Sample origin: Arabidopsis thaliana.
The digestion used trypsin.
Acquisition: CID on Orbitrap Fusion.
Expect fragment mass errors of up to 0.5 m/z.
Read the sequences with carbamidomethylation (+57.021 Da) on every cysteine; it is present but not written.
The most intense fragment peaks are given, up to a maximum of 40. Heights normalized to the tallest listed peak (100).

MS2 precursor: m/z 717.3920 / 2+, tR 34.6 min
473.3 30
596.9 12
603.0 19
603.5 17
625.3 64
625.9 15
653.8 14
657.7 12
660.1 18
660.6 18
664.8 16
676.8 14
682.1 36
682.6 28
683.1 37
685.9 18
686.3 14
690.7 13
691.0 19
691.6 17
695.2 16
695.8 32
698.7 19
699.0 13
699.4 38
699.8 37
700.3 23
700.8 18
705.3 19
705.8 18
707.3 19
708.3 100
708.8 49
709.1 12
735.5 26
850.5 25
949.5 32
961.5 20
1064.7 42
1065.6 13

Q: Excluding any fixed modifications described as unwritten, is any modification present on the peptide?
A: No modifications to list.

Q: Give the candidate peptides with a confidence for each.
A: ALGKDVDFDKVAR, 0.99

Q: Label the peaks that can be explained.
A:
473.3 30 y4+
596.9 12 y10++
603.0 19 ?
603.5 17 ?
625.3 64 y11++
625.9 15 ?
653.8 14 ?
657.7 12 ?
660.1 18 ?
660.6 18 ?
664.8 16 ?
676.8 14 ?
682.1 36 y12++
682.6 28 ?
683.1 37 ?
685.9 18 ?
686.3 14 ?
690.7 13 ?
691.0 19 ?
691.6 17 ?
695.2 16 ?
695.8 32 ?
698.7 19 ?
699.0 13 ?
699.4 38 b7+
699.8 37 ?
700.3 23 ?
700.8 18 ?
705.3 19 ?
705.8 18 ?
707.3 19 ?
708.3 100 p-H2O++
708.8 49 ?
709.1 12 ?
735.5 26 y6+
850.5 25 y7+
949.5 32 y8+
961.5 20 b9+
1064.7 42 y9+
1065.6 13 y9+ 13C

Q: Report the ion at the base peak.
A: Ion: p-H2O++. m/z: 708.3. Corresponds to the whole peptide after loss of water.